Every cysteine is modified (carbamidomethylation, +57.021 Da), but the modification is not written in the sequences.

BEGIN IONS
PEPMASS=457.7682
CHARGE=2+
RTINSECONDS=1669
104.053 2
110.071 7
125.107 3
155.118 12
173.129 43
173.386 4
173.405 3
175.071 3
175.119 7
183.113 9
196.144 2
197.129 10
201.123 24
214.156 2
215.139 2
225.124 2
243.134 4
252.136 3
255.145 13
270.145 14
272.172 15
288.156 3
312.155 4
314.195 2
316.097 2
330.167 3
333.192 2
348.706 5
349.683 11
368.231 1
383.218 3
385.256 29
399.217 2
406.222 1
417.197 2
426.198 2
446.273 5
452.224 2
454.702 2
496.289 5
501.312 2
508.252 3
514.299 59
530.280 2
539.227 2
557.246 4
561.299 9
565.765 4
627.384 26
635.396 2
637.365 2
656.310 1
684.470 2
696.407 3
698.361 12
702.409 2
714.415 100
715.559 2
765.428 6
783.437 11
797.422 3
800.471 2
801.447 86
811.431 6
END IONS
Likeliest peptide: LSSLELPR (prob. 0.99)
Modified residues: none; Molecular formula: C40H71N11O13; Calculated mass: 913.5233 Da; Matched intensity: 77%; Protein's organism: Ferrimicrobium acidiphilum; Order not shown by the fragments: none
Labelled peaks: 173.13: a2, 175.07: internal SS, 175.12: y1, 183.11: b2-H2O, 201.12: b2, 215.14: internal LE-CO, 225.12: internal LE-H2O, 243.13: internal LE, 255.15: y2-NH3, 270.15: b3-H2O, 272.17: y2, 288.16: b3, 312.16: internal SLE-H2O, 314.20: y5²⁺, 330.17: internal SLE, 348.71: y6-H2O²⁺, 368.23: y3-NH3, 385.26: y3, 417.20: internal SSLE, 496.29: y4-H2O, 514.30: y4, 530.28: b5, 627.38: y5, 696.41: y6-H2O, 714.42: y6, 783.44: y7-H2O, 801.45: y7

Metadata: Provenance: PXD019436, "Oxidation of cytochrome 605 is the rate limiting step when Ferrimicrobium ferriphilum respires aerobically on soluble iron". The sample material stems from Ferrimicrobium acidiphilum DSM 19497. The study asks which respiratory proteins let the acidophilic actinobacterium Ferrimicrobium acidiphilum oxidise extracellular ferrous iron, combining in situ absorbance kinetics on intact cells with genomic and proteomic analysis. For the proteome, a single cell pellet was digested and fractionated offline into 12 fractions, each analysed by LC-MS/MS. Sample details: run type: fraction series; strain: DSM 19497; material: cells; fraction: basic reverse phase fraction 09. The peptides result from digestion with trypsin. Instrument: Orbitrap Fusion; fragmentation: HCD.